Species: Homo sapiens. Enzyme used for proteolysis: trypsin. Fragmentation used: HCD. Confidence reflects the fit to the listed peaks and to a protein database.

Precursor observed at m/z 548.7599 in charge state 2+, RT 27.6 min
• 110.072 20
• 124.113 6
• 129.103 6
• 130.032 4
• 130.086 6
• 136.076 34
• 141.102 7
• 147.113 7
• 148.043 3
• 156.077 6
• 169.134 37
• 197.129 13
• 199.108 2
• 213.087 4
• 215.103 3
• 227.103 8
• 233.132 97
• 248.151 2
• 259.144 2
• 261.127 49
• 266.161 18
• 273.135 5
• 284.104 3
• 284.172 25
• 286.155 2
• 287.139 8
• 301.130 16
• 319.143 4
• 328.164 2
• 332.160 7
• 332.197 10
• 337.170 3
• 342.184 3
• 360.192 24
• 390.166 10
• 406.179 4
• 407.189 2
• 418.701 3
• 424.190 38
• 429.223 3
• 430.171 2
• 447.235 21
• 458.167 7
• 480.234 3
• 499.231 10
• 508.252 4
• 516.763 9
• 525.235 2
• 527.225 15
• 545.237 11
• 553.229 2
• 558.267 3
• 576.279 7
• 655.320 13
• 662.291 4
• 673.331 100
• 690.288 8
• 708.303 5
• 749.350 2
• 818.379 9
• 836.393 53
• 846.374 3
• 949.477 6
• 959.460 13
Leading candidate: M(ox)LYPEYHK 0.99
PTMs: oxidation on M1 | Theoretical neutral mass: 1095.5059 Da | Mass error: -0.6 ppm | Explained intensity: 78% | From protein: Oxidative stress-induced growth inhibitor 1 (OSGIN1, Q9UJX0) | Protein positions: 332-339 | Protein's organism: Homo sapiens | Precursor neutral mass: 1095.505 Da
Peaks accounted for: 147.113 y1, 284.172 y2, 447.235 y3, 576.279 y4, 673.331 y5, 337.170 y5++, 836.393 y6, 418.701 y6++, 949.477 y7, 261.127 b2, 424.190 b3, 129.103 y1-H2O, 130.086 y1-NH3, 266.161 y2-H2O, 429.223 y3-H2O, 558.267 y4-H2O, 655.320 y5-H2O, 328.164 y5-H2O++, 818.379 y6-H2O, 197.129 b2-CH4SO, 360.192 b3-CH4SO, 406.179 b3-H2O, 749.350 b6-CH4SO, 233.132 a2, 516.763 parent-CH4SO++, 199.108 PE-CO internal, 227.103 PE internal, 273.135 YH-CO internal, 301.130 YH internal, 390.166 YPE internal, 430.171 EYH internal, 527.225 PEYH internal, 553.229 YPEY internal, 110.072 immonium H, 136.076 immonium Y